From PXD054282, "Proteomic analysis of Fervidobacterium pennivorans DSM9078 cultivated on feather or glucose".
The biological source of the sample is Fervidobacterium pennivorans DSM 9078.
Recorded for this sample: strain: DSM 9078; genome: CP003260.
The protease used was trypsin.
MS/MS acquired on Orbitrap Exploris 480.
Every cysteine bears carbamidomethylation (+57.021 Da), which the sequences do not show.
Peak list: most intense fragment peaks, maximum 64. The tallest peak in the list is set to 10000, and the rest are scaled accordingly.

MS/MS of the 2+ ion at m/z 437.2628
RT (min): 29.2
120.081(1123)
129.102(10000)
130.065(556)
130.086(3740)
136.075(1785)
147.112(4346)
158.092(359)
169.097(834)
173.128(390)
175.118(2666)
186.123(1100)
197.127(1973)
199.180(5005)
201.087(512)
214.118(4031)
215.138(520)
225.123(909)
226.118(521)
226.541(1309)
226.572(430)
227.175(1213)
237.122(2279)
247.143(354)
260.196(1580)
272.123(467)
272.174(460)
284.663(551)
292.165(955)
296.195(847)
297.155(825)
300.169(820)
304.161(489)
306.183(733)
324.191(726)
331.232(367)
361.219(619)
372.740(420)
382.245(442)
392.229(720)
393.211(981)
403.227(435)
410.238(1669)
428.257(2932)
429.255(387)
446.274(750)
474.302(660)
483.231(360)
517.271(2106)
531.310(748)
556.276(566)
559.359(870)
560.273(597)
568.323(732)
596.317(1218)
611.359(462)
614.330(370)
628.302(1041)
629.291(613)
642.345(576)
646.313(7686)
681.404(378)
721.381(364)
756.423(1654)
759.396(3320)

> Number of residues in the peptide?
7 residues in total.

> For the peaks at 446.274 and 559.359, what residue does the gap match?
For a gap of 113.085, the match is leucine or isoleucine (L/I), with residue mass 113.084.

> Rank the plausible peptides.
{"EGKLWIK": "confident"}

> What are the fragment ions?
129.102: y1-H2O
130.086: y1-NH3
147.112: y1
260.196: y2
297.155: b3-H2O
372.740: y6^2
410.238: b4-H2O
429.255: y3-NH3
446.274: y3
559.359: y4
596.317: b5-H2O
614.330: b5
Looks chimeric with: TYKYPQAEALK (3+, m/z 437.90): y3 331.232, b3 393.211, y5 531.310, b4 556.276, y7 756.423